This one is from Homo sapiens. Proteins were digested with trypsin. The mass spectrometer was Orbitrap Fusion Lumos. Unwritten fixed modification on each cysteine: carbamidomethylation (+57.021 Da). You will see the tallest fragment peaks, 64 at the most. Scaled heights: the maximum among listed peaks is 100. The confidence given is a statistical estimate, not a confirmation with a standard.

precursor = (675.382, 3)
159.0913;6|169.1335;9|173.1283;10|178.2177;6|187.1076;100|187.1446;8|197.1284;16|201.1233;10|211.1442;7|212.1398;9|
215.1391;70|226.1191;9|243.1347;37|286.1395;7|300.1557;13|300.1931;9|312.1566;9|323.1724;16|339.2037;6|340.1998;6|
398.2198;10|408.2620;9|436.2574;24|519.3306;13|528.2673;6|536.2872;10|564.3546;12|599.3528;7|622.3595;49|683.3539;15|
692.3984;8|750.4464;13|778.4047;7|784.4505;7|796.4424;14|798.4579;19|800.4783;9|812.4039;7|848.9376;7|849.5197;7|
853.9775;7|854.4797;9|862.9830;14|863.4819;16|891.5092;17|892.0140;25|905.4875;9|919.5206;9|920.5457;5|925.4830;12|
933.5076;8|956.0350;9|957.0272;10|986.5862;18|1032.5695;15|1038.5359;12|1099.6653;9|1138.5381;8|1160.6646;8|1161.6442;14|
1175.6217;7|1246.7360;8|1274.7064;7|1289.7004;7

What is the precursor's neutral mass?
The value is 2023.124 Da, the product of (m/z − 1.00728) and 3.

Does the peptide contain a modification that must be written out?
No reportable modification.

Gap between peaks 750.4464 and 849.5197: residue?
The observed gap, 99.0733, agrees with the residue mass of valine (V), 99.0684.

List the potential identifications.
{"IEGLDIHFIHVKPPQLPA": "near certain, 99%"}

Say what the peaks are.
187.1076	y2
211.1442	LP internal
215.1391	a2
226.1191	PQ internal
243.1347	b2
286.1395	GLD internal
300.1557	b3
300.1931	y3
323.1724	PPQ internal
339.2037	PQL internal
398.2198	IHF internal
436.2574	PPQL internal
528.2673	b5
622.3595	y6
692.3984	y12^2
750.4464	y7
778.4047	b7
849.5197	y8
853.9775	b15-H2O^2
854.4797	b15-NH3^2
862.9830	b15^2
863.4819	b15^2 13C
891.5092	y16^2
892.0140	y16^2 13C
919.5206	b16^2
925.4830	b8
956.0350	y17^2
986.5862	y9
1099.6653	y10
1175.6217	b10
1246.7360	y11
1274.7064	b11

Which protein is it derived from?
Epoxide hydrolase 1 (EPHX1, P07099), residues 120 to 137.

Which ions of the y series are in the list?
y2, y3, y6, y7, y8, y9, y10, y11, y12, y16 and y17.